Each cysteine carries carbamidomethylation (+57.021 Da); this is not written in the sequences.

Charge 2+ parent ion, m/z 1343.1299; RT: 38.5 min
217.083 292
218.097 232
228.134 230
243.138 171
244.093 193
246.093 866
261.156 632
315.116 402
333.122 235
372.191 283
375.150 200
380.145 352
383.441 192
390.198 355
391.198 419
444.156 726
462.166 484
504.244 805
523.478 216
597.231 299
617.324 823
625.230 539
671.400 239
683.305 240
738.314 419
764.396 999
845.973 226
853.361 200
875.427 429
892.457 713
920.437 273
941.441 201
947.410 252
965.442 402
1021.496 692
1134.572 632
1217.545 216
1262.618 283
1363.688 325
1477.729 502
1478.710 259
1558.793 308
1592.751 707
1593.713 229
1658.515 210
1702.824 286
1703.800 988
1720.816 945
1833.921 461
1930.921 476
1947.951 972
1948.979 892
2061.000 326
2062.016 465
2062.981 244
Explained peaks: y2 +NK = 261.16, y3 +E = 390.20, y4 +N = 504.24, y5 +L = 617.32, y6 +F = 764.40, y7 +Q = 892.46, y8 +E = 1021.50, y9 +L = 1134.57, y11 +TQ = 1363.69, y12 +N = 1477.73, y13 +D = 1592.75, y14 +Q = 1720.82, y15 +I = 1833.92, y16 +N = 1947.95, y17 +L = 2061.00, b2 +NM = 246.09, b3 +S = 333.12, b4 +E = 462.17, b5 +Y = 625.23, b6 +L = 738.31, b8 +NI = 965.44, y3-H2O = 372.19, y7-NH3 = 875.43, y14-H2O = 1702.82, y14-NH3 = 1703.80, y16-NH3 = 1930.92, b3-H2O = 315.12, b4-H2O = 444.16, a2 = 218.10, a5 = 597.23, SE internal = 217.08, LN internal = 228.13, QD internal = 244.09, SEY internal = 380.15, YLN internal = 391.20, y17 13C = 2062.02
Peptide call: NMSEYLNIQDNTQLEQFLNENK, secure, 99%
Calculated monoisotopic mass: 2684.2388 Da
Mass error: +2.4 ppm
Share of listed intensity explained: 79%
Bond coverage: 18 of 21
Residues the ladder does not order: N1-M2, T12-Q13, N21-K22

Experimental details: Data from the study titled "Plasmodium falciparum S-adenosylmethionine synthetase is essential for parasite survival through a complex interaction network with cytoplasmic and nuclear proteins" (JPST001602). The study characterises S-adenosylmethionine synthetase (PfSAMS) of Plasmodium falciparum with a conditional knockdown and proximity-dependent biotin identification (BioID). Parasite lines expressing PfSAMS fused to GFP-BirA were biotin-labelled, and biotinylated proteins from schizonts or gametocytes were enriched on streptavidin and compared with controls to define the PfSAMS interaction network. Recorded for this sample: organism: Plasmodium falciparum; strain: NF54; extract: streptavidin pull-down of biotinylated proteins; method: nanoLC-MS/MS Orbitrap Exploris 480 DDA positive mode. Enzyme used for proteolysis: trypsin. Fragmentation used: HCD.